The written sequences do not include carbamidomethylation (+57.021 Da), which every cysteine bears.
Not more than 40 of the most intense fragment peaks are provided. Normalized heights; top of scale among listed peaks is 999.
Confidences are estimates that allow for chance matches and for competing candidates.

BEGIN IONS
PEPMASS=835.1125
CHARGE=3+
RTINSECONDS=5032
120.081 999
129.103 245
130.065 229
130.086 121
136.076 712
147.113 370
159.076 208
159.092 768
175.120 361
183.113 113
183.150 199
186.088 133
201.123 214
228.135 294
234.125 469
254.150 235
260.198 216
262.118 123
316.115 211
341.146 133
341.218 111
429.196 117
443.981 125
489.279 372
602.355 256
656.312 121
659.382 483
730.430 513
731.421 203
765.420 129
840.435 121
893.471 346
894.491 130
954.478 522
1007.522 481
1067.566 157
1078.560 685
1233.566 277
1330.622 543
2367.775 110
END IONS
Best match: ASIDAELVQLNASIANYAGLSVQR, 0.90
Mods: none
Monoisotopic mass: 2502.3078 Da
Precursor error: +3.1 ppm
Intensity explained: 42%
Cleavages seen: 9 of 23
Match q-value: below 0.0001
Stretches of unproven order: A1-S2, I3-I14, S21-Q23
Peak labels: [(136.076, "Y immonium"), (159.076, "b2"), (175.120, "y1"), (254.150, "b3-H2O"), (316.115, "internal DAE"), (341.218, "internal LVQ"), (429.196, "internal IDAE"), (489.279, "y4"), (602.355, "y5"), (659.382, "y6"), (730.430, "y7"), (893.471, "y8"), (1007.522, "y9"), (1078.560, "y10")]

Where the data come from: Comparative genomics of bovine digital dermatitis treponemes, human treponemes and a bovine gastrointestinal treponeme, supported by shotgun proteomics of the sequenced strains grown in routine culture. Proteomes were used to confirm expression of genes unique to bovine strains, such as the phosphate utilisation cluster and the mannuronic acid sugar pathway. Conditions of this sample: material: cell pellet. Digestion enzyme: trypsin. Acquired on Q Exactive.